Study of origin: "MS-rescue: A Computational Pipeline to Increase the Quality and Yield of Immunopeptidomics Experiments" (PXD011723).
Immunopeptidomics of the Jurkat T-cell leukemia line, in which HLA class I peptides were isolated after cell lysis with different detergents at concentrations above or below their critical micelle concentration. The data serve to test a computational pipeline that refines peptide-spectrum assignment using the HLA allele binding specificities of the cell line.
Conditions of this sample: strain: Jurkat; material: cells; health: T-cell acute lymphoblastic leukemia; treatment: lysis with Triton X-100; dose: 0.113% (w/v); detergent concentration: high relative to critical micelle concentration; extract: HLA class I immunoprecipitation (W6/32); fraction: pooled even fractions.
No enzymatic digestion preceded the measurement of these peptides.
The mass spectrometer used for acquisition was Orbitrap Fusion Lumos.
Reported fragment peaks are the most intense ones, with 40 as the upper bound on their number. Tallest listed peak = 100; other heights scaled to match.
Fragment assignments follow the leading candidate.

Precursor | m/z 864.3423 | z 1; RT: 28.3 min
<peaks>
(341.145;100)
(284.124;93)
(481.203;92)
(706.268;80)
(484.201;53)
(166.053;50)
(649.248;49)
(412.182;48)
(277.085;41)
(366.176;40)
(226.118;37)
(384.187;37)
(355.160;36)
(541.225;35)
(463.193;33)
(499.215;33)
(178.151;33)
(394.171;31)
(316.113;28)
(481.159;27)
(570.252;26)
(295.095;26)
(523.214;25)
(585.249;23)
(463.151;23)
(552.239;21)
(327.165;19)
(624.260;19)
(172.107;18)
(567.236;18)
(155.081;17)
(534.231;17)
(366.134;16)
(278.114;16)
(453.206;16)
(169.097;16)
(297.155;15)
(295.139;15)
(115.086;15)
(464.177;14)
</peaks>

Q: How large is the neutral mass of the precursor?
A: 863.335 Da, which is the difference m/z − 1.00728 multiplied by 1.

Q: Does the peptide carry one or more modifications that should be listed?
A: Yes, namely oxidation on M9.

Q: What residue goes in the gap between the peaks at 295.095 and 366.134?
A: The interval measures 71.039 and matches alanine (A), residue mass 71.037.

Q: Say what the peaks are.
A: [(166.053, "y1+"), (226.118, "int AGP"), (277.085, "y2-H2O+"), (284.124, "int PAD"), (295.095, "y2+"), (295.139, "b4-H2O+"), (297.155, "int AGPA"), (316.113, "int DAE"), (341.145, "int GPAD"), (355.160, "int PADA"), (366.134, "y3+"), (366.176, "b5-H2O+"), (384.187, "b5+"), (463.151, "y4-H2O+"), (481.159, "y4+"), (481.203, "b6-H2O+"), (484.201, "int PADAE"), (499.215, "b6+"), (552.239, "b7-H2O+"), (570.252, "b7+"), (585.249, "y6-CH4SO+"), (649.248, "y6+"), (706.268, "y7+")]

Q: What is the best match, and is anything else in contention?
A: SAGPADAEM(ox)
Est. probability: 99%

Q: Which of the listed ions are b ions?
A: b5, b6 and b7.

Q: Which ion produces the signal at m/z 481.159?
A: m/z 481.159 represents y4+, namely the last 4 residues (DAEM), charge 1+.

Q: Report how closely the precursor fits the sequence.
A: Calculated m/z 864.3404 implies an error of +2.2 ppm.